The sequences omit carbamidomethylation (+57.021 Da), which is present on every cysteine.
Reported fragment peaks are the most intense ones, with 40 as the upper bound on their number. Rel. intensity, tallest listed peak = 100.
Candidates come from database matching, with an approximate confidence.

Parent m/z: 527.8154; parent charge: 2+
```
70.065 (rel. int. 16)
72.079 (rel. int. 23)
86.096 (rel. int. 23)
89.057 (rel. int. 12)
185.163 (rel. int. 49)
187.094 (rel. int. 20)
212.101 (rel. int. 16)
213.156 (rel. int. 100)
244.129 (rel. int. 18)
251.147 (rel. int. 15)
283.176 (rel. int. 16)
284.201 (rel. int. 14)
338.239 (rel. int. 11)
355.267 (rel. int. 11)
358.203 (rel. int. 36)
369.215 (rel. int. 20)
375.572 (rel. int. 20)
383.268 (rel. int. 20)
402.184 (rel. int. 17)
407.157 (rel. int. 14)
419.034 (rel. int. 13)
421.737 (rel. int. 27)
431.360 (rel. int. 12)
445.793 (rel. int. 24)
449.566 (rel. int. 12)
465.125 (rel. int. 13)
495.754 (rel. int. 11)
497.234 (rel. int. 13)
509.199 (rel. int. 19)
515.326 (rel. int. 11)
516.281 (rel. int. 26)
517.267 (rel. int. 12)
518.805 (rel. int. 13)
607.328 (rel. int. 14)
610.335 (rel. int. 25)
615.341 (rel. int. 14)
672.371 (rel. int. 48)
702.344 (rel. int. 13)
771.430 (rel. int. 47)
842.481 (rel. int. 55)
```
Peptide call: LVAVGVGTPNK
Certainty: near certain, 99%
Bonds covered: 6 of 10; Observed mass: 1053.616 Da; Order not fixed by the main ion series: L1-V2, G7-T8, P9-K11
Identified fragments: immonium P (70.07), immonium V (72.08), immonium L/I (86.10), a2 (185.16), int. PN (212.10), b2 (213.16), y2-NH3 (244.13), b3 (284.20), y3 (358.20), b4 (383.27), y9^2 (421.74), y5 (516.28), prec-H2O^2 (518.81), y6 (615.34), y7 (672.37), y8 (771.43), y9 (842.48)

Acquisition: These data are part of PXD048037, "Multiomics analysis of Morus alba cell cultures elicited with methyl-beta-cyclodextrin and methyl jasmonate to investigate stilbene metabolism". Origin (species): Morus alba. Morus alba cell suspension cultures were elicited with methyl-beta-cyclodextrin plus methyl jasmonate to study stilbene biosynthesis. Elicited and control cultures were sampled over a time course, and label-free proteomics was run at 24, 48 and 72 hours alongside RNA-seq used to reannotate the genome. The proteins had been digested by trypsin. Measured on 6550 iFunnel Q-TOF LC/MS (CID).